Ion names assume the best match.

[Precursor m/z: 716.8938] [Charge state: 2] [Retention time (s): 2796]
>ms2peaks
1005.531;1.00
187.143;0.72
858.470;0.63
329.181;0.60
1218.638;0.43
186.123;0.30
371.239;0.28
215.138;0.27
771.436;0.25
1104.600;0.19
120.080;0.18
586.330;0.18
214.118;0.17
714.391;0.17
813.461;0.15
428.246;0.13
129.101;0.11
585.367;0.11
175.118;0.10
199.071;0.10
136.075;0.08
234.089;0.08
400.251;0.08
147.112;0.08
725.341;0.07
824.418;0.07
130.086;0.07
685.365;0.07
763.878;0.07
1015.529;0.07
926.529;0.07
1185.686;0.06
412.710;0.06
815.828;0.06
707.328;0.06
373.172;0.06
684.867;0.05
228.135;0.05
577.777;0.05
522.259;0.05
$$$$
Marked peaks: imm. F (120.08), y1 (175.12), int. NV-CO (186.12), a2 (187.14), int. NV (214.12), b2 (215.14), int. IN (228.14), b3 (329.18), y3 (371.24), a4 (400.25), b4 (428.25), y5 (585.37), y7 (771.44), y8 (858.47), y9 (1005.53), y10 (1104.60), y11 (1218.64)
What it could be:
  TINVFSGETIPVR (near certain, 99%)
Formula: C64H105N17O20 | Error: +0.6 ppm | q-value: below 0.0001 | Protein: Integrator complex subunit 7 (ints-7, G5EDW9) | Taxon: Caenorhabditis elegans | Neutral mass: 1431.773 Da

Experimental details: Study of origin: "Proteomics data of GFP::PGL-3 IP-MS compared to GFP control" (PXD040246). Sampled organism(s): Caenorhabditis elegans. Conditions of this sample: material: embryos; treatment: heat stress (26 °C); extract: GFP-Trap immunoprecipitation. Digestion protease: trypsin. The fragmentation method was HCD, and the measurements were made on Orbitrap Exploris 480.